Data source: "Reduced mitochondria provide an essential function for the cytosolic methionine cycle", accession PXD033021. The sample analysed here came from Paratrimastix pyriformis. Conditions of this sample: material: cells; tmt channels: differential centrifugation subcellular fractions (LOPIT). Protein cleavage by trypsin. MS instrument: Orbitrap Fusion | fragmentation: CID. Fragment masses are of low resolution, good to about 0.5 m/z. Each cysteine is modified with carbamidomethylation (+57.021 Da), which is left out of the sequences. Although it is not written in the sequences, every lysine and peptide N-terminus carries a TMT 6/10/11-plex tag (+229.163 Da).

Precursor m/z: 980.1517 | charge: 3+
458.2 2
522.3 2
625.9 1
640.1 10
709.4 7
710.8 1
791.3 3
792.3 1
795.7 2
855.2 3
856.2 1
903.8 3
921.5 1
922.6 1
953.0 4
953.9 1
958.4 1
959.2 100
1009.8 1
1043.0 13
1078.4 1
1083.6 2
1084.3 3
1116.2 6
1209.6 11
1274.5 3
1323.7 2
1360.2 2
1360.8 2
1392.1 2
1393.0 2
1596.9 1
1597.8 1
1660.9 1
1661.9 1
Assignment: GCFDLVKPTLSEYDAFDEAM[Oxidation]R
Probability correct: 90%
Modified residues: oxidation on M20
Molecular formula: C124[13C]8H202N28[15N]2O41S2
Calculated mass: 2937.4294 Da
Intensity explained: 20%
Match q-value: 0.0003
Organism: Paratrimastix pyriformis
Observed mass: 2937.433 Da
Residues the ladder does not order: G1-D4, L5-K7, P8-L10, S11-E12, Y13-D14, A15-R21
Ions assigned: 640.1 (b7(2+)) | 709.4 (b4) | 795.7 (b10(2+)) | 855.2 (y7) | 856.2 (y7 13C) | 903.8 (b12(2+)) | 1043.0 (b14(2+))